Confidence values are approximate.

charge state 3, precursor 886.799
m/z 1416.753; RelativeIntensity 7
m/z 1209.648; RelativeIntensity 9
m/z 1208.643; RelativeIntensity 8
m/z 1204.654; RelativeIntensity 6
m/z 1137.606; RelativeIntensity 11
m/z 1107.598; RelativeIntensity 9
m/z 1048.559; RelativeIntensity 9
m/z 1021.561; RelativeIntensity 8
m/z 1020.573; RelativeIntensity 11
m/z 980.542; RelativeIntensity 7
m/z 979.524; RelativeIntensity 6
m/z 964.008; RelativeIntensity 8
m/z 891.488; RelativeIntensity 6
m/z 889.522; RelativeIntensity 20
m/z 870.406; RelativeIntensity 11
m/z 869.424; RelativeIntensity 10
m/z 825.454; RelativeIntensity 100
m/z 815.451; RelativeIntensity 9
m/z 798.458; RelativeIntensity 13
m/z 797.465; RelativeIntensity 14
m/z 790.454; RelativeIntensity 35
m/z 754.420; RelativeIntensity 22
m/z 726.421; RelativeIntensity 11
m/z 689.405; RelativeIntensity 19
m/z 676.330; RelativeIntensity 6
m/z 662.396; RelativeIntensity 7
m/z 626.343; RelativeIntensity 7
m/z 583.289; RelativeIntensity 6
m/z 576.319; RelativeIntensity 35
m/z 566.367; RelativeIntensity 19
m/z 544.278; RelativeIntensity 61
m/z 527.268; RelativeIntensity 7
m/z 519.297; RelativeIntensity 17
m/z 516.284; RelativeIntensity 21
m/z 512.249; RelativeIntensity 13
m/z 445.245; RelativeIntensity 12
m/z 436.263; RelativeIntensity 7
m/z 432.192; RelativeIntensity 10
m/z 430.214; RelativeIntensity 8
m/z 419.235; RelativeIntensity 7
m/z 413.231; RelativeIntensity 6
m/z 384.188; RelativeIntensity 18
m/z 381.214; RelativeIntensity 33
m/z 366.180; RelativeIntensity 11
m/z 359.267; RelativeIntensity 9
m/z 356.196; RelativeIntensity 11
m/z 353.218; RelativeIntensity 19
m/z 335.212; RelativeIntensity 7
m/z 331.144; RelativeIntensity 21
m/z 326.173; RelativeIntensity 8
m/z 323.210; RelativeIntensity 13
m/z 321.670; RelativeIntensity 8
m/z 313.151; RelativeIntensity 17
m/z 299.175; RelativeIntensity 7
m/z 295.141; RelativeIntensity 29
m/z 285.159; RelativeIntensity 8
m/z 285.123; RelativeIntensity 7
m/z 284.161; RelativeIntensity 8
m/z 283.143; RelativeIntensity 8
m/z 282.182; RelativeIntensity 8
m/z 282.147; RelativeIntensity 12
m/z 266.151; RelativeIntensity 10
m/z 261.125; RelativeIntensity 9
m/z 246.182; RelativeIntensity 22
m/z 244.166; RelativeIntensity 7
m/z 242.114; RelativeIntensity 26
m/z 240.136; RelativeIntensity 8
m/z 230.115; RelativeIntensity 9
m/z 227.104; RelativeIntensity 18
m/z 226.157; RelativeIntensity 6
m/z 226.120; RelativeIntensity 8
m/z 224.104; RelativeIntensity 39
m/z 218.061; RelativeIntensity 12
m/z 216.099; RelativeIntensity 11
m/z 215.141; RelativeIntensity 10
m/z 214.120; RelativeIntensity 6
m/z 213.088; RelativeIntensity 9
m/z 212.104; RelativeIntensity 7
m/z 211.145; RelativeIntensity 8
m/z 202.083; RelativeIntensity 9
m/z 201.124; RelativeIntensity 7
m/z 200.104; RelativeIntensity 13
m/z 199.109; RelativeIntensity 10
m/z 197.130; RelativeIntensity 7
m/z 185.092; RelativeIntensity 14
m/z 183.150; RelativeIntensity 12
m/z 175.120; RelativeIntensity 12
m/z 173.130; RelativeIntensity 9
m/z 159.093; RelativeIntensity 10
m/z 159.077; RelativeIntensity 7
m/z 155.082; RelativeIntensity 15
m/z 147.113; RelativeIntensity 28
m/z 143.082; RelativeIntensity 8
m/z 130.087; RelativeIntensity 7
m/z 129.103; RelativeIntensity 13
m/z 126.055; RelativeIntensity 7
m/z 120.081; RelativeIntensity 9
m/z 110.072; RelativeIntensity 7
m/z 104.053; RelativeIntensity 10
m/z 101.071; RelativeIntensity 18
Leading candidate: PPSVYPLAPGSAAQTNSMVTLGC(cam)LVK - 0.99
Formula: C117H192N30O36S2; Theoretical neutral mass: 2657.3557 Da; Bonds covered: 18 of 25; Measured neutral mass: 2657.375 Da; Residues whose order the peaks leave open: P1-S3, P6-L7, P9-G10, S11-A12, Q14-N16
Explained peaks: 147.113 [y1], 246.182 [y2], 359.267 [y3], 519.297 [y4], 576.319 [y5], 689.405 [y6], 790.454 [y7], 889.522 [y8], 1020.573 [y9], 1107.598 [y10], 282.147 [b3], 381.214 [b4], 544.278 [b5], 754.420 [b7], 825.454 [b8], 979.524 [b10], 1137.606 [b12], 1208.643 [b13], 129.103 [y1-H2O], 130.087 [y1-NH3], 436.263 [y8-H2O^2], 1048.559 [b11-H2O], 353.218 [a4], 516.284 [a5], 726.421 [a7], 797.465 [a8], 212.104 [internal SAA-H2O], 216.099 [internal GSA], 224.104 [internal PGS-H2O], 226.120 [internal APG], 230.115 [internal SAA], 242.114 [internal PGS], 266.151 [internal PSV-H2O], 282.182 [internal PLA], 284.161 [internal PSV], 313.151 [internal APGS], 331.144 [internal LGC(cam)], 384.188 [internal PGSAA], 430.214 [internal GC(cam)LV], 432.192 [internal NSMV], 445.245 [internal YPLA], 512.249 [internal PGSAAQ], 101.071 [immonium Q], 104.053 [immonium M], 1209.648 [b13 iso1]

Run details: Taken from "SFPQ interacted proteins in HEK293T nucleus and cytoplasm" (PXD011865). Species: Homo sapiens. Conditions of this sample: strain: HEK293T; material: nuclear fraction; extract: anti-SFPQ immunoprecipitation. Proteins were subjected to digestion with trypsin. Instrument = LTQ Orbitrap Elite; fragmentation = HCD.